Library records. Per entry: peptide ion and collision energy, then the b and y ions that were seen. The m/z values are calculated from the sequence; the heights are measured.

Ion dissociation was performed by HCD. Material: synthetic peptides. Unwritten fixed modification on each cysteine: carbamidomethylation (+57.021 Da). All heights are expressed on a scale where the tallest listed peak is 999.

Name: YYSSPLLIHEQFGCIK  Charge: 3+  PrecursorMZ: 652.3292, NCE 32
147.113	310	y1+
260.197	120	y2+
327.134	300	b2+
420.228	50	y3+
477.249	150	y4+
509.742	230	y8++
566.284	70	y9++
622.826	130	y10++
624.317	200	y5+
679.368	70	y11++
727.895	999	y12++
752.376	200	y6+
771.411	340	y13++
814.927	669	y14++
881.419	280	y7+
896.459	170	y15++
1018.477	969	y8+
1131.562	529	y9+
1244.646	270	y10+

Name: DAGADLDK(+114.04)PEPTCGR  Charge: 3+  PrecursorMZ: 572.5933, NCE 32
175.119	40	y1+
187.071	380	b2+
232.140	30	y2+
244.093	490	b3+
295.639	180	y5++
315.130	100	b4+
392.171	60	y3+
408.687	50	y7++
430.157	80	b5+
493.219	80	y4+
529.756	60	y8++
543.241	60	b6+
590.271	879	y5+
658.268	30	b7+
701.325	70	y11++
719.314	90	y6+
765.354	50	y13++
816.367	999	y7+
900.406	150	b8+
1058.505	60	y8+
1173.532	70	y9+

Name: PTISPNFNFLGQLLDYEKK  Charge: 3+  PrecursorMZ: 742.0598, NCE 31
147.113	130	y1+
199.108	579	b2+
275.208	320	y2+
284.160	30	y4++
312.192	130	b3+
398.216	30	y6++
399.224	420	b4+
404.250	110	y3+
454.758	40	y7++
496.277	60	b5+
518.787	20	y8++
547.298	170	y9++
567.314	380	y4+
603.840	120	y10++
610.320	340	b6+
677.374	50	y11++
682.341	390	y5+
734.396	50	y12++
757.388	210	b7+
795.425	500	y6+
807.930	40	y13++
864.951	50	y14++
871.431	370	b8+
908.509	330	y7+
913.478	609	y15++
956.994	420	y16++
1013.536	170	y17++
1018.499	270	b9+
1036.567	130	y8+
1064.060	80	y18++
1093.589	999	y9+
1131.583	20	b10+
1188.605	30	b11+
1206.673	320	y10+
1316.663	30	b12+
1353.741	90	y11+
1467.784	70	y12+
1614.853	20	y13+

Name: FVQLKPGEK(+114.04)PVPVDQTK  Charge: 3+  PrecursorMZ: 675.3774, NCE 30
147.113	40	y1+
247.144	210	b2+
248.160	30	y2+
344.187	100	y6++
375.203	230	b3+
376.219	90	y3+
442.248	20	y8++
488.287	60	b4+
491.246	110	y4+
563.317	30	y9++
571.322	30	b9++
590.314	30	y5+
616.382	10	b5+
687.367	999	y6+
704.875	360	y12++
767.443	50	b13++
768.923	190	y13++
786.436	50	y7+
825.465	140	y14++
883.488	390	y8+
889.494	210	y15++
899.499	20	b8+
939.028	40	y16++
1125.626	20	y9+
1141.636	50	b9+
1408.743	90	y12+

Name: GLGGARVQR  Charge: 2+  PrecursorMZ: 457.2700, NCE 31
171.113	519	b2+
175.119	999	y1+
228.134	140	b3+
279.677	30	y4++
285.156	40	b4+
303.178	150	y2+
315.196	30	y5++
343.706	70	y6++
356.193	20	b5+
372.217	180	y7++
402.246	250	y3+
428.759	80	y8++

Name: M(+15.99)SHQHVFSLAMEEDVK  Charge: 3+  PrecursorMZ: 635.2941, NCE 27
147.113	161	y1+
235.075	64	b2+
246.181	483	y2+
319.129	354	b5++
361.208	64	y3+
368.663	870	b6++
372.134	32	b3+
375.671	64	y6++
411.189	32	y7++
442.198	580	b7++
485.714	838	b8++
490.251	161	y4+
500.192	32	b4+
542.256	322	b9++
577.774	612	b10++
584.781	32	y10++
619.293	322	y5+
637.251	612	b5+
643.294	64	b11++
707.816	97	b12++
736.320	290	b6+
750.334	774	y6+
772.337	64	b13++
821.371	999	y7+
829.851	290	b14++
835.404	97	y14++
878.920	32	y15++
883.388	97	b7+
934.455	258	y8+
970.420	64	b8+
1021.487	580	y9+
1083.504	32	b9+
1154.541	64	b10+
1168.555	387	y10+

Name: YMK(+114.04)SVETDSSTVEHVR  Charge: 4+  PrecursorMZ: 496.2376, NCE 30
175.119	250	y1+
206.127	70	y3++
270.648	50	y4++
274.187	200	y2+
295.111	190	b2+
320.182	170	y5++
370.706	240	y6++
377.519	70	y10+++
411.246	579	y3+
414.222	410	y7++
457.738	689	y8++
515.252	519	y9++
537.249	160	b3+
540.289	999	y4+
563.280	160	y14+++
565.775	669	y10++
603.277	90	b15+++
624.281	140	b4+
630.297	280	y11++
639.357	579	y5+
679.831	110	y12++
723.349	270	b5+
740.405	519	y6+
827.437	370	y7+
852.392	130	b6+
914.469	360	y8+
1029.496	170	y9+

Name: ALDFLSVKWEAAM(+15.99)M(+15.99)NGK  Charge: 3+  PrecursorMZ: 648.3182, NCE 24
147.113	20	y1+
185.128	270	b2+
204.134	10	y2+
300.155	250	b3+
342.146	20	y6++
377.665	40	y7++
447.224	120	b4+
465.213	20	y4+
535.226	20	y9++
560.308	80	b5+
595.316	20	b10++
599.273	110	y10++
612.248	50	y5+
630.835	20	b11++
647.340	20	b6+
683.285	90	y6+
692.323	559	y12++
739.871	20	b13++
746.408	10	b7+
748.865	440	y13++
754.322	130	y7+
813.389	20	b14++
822.400	290	y14++
879.913	999	y15++
883.365	50	y8+
936.455	20	y16++
1060.583	20	b9+
1069.444	60	y9+
1189.625	20	b10+

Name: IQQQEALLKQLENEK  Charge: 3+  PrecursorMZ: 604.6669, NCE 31
147.113	100	y1+
242.150	542	b2+
260.124	14	y4++
276.155	43	y2+
370.208	43	b3+
390.198	143	y3+
444.743	114	y7++
501.285	71	y8++
519.241	114	y4+
557.827	86	y9++
593.346	243	y10++
627.310	29	b5+
632.325	157	y5+
657.867	185	y11++
698.347	57	b6+
721.896	385	y12++
760.384	257	y6+
785.925	999	y13++
811.431	43	b7+
849.955	342	y14++
888.479	257	y7+
924.515	14	b8+
1001.563	185	y8+
1114.647	86	y9+
1185.684	71	y10+
1314.726	71	y11+

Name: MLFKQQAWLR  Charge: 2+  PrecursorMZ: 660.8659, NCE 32
175.119	250	y1+
245.132	480	b2+
288.203	140	y2+
392.200	110	b3+
465.269	290	y7++
474.282	150	y3+
538.804	509	y8++
545.319	220	y4+
595.346	170	y9++
648.354	100	b5+
673.378	390	y5+
776.412	30	b6+
801.437	999	y6+
847.449	40	b7+
929.532	470	y7+
1076.600	480	y8+
1146.613	20	b9+
1189.684	60	y9+